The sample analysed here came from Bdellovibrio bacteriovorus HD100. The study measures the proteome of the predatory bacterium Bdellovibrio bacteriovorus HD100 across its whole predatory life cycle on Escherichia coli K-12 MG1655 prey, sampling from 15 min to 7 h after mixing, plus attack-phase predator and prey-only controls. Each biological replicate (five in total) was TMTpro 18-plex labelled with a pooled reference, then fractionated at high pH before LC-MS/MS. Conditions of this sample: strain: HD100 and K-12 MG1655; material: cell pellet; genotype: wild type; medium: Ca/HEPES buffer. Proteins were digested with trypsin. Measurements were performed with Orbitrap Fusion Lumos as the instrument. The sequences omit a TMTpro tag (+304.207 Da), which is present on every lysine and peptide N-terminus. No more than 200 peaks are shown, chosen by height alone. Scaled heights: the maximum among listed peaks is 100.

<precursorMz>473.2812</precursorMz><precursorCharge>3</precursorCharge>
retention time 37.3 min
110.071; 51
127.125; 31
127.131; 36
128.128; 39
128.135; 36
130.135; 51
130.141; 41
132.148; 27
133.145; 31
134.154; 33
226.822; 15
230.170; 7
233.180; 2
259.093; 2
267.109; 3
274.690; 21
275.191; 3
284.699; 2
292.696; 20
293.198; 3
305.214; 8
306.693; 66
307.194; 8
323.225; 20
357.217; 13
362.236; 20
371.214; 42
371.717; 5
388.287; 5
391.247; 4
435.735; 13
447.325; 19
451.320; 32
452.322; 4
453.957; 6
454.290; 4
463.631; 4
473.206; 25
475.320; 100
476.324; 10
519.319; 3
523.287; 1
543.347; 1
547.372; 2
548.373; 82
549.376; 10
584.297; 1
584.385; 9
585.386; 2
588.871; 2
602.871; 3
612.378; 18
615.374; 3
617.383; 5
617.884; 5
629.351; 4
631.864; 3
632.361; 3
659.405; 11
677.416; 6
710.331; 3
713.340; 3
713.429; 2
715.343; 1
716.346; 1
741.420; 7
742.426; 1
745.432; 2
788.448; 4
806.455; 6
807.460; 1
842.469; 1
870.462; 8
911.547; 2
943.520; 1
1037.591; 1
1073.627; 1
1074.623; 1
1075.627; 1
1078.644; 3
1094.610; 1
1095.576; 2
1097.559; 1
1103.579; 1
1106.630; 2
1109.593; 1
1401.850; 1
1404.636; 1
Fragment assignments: 110.071: Imm-H, 127.125: reporter, 127.131: reporter, 128.128: reporter, 128.135: reporter, 130.135: reporter, 130.141: reporter, 132.148: reporter, 133.145: reporter, 134.154: reporter, 259.093: internal EE, 267.109: internal HE, 274.690: y2 2+, 275.191: y2 2+ isotope, 305.214: tag ion, 306.693: b3 2+, 307.194: b3 2+ isotope, 362.236: b1, 371.214: b4 2+, 371.717: b4 2+ isotope, 435.735: b5 2+, 447.325: a2, 451.320: y1, 452.322: y1 isotope, 475.320: b2, 476.324: b2 isotope, 548.373: y2, 549.376: y2 isotope, 584.385: a3, 585.386: a3 isotope, 612.378: b3, 659.405: y3-H2O, 677.416: y3, 713.429: a4, 741.420: b4, 742.426: b4 isotope, 788.448: y4-H2O, 806.455: y4, 807.460: y4 isotope, 842.469: a5, 870.462: b5, 943.520: y5
Ranking:
- GLHEEPK - 99%
Chemical formula: C51[13C]14H106N12[15N]4O18 | Theoretical neutral mass: 1416.8222 Da | Precursor error: -0.3 ppm | Share of listed intensity explained: 82% | Cleavages seen: 6 of 6 | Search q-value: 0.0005 | From protein: Methionine aminopeptidase (map, Q6MQ36) | Residues: 173-179 | Precursor neutral mass: 1416.822 Da